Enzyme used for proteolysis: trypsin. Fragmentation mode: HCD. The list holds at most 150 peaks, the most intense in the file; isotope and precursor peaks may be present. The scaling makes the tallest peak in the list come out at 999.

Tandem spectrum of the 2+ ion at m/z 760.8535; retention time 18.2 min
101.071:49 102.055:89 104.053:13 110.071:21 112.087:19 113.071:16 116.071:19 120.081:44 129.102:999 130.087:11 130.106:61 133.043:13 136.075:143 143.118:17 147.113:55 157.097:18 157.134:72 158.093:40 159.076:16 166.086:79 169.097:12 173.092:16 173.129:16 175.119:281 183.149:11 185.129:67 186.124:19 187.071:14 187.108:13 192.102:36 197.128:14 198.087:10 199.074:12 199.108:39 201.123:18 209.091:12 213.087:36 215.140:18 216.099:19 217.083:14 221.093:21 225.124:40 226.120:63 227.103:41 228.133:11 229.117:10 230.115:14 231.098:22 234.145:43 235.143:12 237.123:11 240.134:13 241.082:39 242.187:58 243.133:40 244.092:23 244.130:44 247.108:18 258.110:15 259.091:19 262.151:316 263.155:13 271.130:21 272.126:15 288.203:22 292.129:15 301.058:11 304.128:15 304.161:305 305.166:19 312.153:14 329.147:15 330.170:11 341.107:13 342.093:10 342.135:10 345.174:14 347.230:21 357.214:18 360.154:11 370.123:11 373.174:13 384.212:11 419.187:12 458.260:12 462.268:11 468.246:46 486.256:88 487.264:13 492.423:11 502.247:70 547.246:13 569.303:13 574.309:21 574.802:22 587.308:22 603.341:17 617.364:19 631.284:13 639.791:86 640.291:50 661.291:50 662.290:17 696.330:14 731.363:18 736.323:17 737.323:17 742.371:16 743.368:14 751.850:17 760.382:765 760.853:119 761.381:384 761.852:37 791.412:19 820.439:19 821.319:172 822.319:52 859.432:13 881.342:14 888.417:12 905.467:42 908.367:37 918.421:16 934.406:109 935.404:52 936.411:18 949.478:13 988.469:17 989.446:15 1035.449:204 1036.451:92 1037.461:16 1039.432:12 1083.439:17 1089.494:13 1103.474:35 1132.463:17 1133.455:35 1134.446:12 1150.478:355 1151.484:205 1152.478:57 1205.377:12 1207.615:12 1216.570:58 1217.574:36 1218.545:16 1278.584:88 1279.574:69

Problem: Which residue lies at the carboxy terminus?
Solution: R, that is, arginine.

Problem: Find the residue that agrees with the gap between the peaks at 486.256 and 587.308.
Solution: The observed gap, 101.052, agrees with the residue mass of threonine (T), 101.048.

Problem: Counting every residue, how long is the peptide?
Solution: Its length is 12 residues.

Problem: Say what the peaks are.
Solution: 101.071 = Imm-Q, 102.055 = a1, 112.087 = Imm-R-NH3, 133.043 = Imm-C(cam), 158.093 = y1-NH3, 175.119 = y1, 215.140 = a2, 225.124 = b2-H2O, 243.133 = b2, 304.161 = y2, 305.166 = y2+i, 345.174 = int. KDT, 357.214 = int. IKD, 419.187 = y3, 458.260 = a4, 468.246 = b4-H2O, 486.256 = b4, 487.264 = b4+i, 547.246 = y4, 587.308 = b5, 631.284 = y10-NH3²⁺, 639.791 = y10²⁺, 640.291 = y10²⁺+i, 661.291 = y5, 662.290 = y5+i, 696.330 = y11²⁺, 751.850 = parent-H2O²⁺, 760.853 = parent²⁺, 821.319 = y6, 822.319 = y6+i, 934.406 = y7, 935.404 = y7+i, 936.411 = y7+2i, 1035.449 = y8, 1036.451 = y8+i, 1037.461 = y8+2i, 1132.463 = y9-H2O, 1133.455 = y9-NH3, 1150.478 = y9, 1151.484 = y9+i, 1152.478 = y9+2i, 1278.584 = y10

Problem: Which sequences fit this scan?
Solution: [+42.0106]-SIKDTIC[+57.0215]NQDER - 99%

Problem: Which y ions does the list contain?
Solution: y1, y2, y3, y4, y5, y6, y7, y8, y9, y10 and y11.